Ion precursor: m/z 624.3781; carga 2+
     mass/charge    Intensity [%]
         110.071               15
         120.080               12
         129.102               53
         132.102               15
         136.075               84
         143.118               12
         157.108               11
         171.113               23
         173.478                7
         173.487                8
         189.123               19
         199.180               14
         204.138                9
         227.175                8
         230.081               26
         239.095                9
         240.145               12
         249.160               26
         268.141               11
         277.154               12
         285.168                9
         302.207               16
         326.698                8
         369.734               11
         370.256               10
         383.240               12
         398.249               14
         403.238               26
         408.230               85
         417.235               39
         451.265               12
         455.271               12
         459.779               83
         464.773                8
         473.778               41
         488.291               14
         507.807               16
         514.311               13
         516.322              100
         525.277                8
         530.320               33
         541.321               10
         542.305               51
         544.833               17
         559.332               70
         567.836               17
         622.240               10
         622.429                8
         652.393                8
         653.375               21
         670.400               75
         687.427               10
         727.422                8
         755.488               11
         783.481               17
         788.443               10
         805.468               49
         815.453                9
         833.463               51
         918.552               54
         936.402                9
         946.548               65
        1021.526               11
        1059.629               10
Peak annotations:
y1 +I: 132.102
y2 +G: 189.123
y3 +L: 302.207
b2 +RQ: 285.168
b3 +L: 398.249
b4 +G: 455.271
b5 +S: 542.305
b6 +K: 670.400
b7 +Y: 833.463
b7²⁺: 417.235
b8 +I: 946.548
b8²⁺: 473.778
b9 +L: 1059.629
b9²⁺: 530.320
y2-H2O: 171.113
b2-NH3: 268.141
b5-NH3: 525.277
b6-H2O: 652.393
b6-NH3: 653.375
b6-H2O²⁺: 326.698
b7-H2O: 815.453
b7-H2O²⁺: 408.230
b8-H2O²⁺: 464.773
a3: 370.256
a5: 514.311
a7: 805.468
a8: 918.552
int. IL-CO: 199.180
int. IL: 227.175
int. YI-CO: 249.160
int. YI: 277.154
imm. Y: 136.075
Best candidate: RQLGSKYILGI [99%]
PTMs: none | Monoisotopic mass: 1246.7398 Da | Precursor error: +1.5 ppm | Intensity explained: 58% | Bond coverage: 9 of 10 | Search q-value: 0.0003

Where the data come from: Source organism: Homo sapiens. Undigested sample; no protease applied. Precursors were fragmented using HCD; instrument: Orbitrap Fusion.